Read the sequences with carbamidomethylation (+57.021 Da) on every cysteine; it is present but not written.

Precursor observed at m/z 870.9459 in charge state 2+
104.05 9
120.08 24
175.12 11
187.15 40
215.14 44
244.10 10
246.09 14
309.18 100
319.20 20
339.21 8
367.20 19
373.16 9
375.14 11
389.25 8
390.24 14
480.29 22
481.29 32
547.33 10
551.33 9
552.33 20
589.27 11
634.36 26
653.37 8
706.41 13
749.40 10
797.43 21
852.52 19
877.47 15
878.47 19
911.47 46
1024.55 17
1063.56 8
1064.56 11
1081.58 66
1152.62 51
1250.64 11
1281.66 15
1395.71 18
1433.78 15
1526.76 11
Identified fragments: 175.12 is y1, 389.25 is y3, 547.33 is y5, 634.36 is y6, 797.43 is y7, 911.47 is y8, 1024.55 is y9, 1081.58 is y10, 1152.62 is y11, 1281.66 is y12, 1395.71 is y13, 1526.76 is y14, 215.14 is b2, 589.27 is b5, 1063.56 is y10-18, 1064.56 is y10-17, 187.15 is a2, 244.10 is internal NE, 246.09 is internal MN, 375.14 is internal MNE, 104.05 is immonium M
Proposed peptides:
1. TLMNEAGLNYSSATIR (confidence 0.99)
Modified residues: none
Elemental formula: C73H121N21O26S
Share of listed intensity explained: 54%
Source protein: Heat-inducible transcription repressor HrcA (hrcA, A0AAW9K404)
Position in protein: 28-43
Organism: Carnobacterium maltaromaticum
Precursor neutral mass: 1739.877 Da
Residues whose order the peaks leave open: T1-L2, S12-A13, T14-I15

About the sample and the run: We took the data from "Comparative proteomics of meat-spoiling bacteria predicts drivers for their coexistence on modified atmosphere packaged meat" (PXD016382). Sample details: material: bacterial cells; medium: meat simulation medium; time: exponential growth phase. Digest: trypsin. MS2 spectra: HCD, acquired on Q Exactive HF-X.